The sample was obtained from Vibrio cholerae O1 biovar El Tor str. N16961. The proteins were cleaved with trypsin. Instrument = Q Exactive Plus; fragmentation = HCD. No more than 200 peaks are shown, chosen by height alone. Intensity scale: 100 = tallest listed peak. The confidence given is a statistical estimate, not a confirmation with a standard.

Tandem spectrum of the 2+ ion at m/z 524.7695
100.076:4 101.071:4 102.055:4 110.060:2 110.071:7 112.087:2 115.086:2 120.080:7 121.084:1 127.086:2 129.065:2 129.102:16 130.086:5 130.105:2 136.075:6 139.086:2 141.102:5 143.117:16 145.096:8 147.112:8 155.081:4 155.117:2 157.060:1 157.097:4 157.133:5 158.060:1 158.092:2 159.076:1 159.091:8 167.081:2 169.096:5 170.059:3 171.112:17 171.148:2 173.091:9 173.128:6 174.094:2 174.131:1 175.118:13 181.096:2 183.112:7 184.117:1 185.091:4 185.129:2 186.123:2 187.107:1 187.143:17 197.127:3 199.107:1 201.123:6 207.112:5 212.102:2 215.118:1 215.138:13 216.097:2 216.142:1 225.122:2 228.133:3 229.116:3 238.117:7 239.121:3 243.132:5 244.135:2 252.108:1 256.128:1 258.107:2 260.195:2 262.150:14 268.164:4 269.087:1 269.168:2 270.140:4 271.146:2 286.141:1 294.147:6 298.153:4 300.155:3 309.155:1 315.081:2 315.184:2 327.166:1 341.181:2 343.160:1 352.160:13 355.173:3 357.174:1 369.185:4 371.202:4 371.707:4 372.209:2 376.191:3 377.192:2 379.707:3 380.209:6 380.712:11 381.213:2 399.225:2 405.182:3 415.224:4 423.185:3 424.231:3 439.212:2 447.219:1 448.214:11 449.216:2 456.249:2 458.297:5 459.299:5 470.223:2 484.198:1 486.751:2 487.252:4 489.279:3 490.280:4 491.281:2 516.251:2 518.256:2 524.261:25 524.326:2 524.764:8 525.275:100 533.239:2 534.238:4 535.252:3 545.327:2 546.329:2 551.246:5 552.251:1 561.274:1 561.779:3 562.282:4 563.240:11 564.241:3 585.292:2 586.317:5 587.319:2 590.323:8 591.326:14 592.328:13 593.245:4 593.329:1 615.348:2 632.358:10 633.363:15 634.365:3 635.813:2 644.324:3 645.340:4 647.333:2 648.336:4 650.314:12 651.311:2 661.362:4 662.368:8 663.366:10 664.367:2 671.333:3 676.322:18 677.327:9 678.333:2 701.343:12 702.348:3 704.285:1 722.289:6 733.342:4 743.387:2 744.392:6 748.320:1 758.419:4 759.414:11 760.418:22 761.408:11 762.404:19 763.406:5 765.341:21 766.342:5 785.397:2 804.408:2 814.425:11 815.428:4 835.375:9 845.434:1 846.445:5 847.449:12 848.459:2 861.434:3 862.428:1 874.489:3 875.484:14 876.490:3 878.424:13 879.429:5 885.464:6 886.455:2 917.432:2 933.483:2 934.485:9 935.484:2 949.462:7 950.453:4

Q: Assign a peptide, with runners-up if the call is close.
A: VAIDVQEM(+15.99)K
Confidence in the match: almost certain, 99%

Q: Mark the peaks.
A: Imm-Q 101.071, Imm-E 102.055, y1-18 129.102, y1-17 130.086, y1-18 isotope 130.105, a2 143.117, y1 147.112, b2 171.112, y2 294.147, b4 399.225, y3-18 405.182, y3 423.185, y4-64 487.252, precursor-17(2+) 516.251, precursor(2+) 524.764, y4-18 533.239, y4 551.246, y4 isotope 552.251, y5-64 586.317, y5-64 isotope 587.319, y5 650.314, y6-64 701.343, y6-64 isotope 702.348, y6-17 748.320, y6 765.341, y6 isotope 766.342, y7-64 814.425, y7-64 isotope 815.428, y7 878.424, y7 isotope 879.429, y8-64 885.464, y8 949.462

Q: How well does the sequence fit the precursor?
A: Compared with the calculated m/z (524.7708), the error amounts to -2.5 ppm.

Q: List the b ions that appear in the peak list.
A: b2 and b4.

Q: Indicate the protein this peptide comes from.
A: Cysteine desulfurase IscS (iscS, Q9KTY2), residues 188 to 196.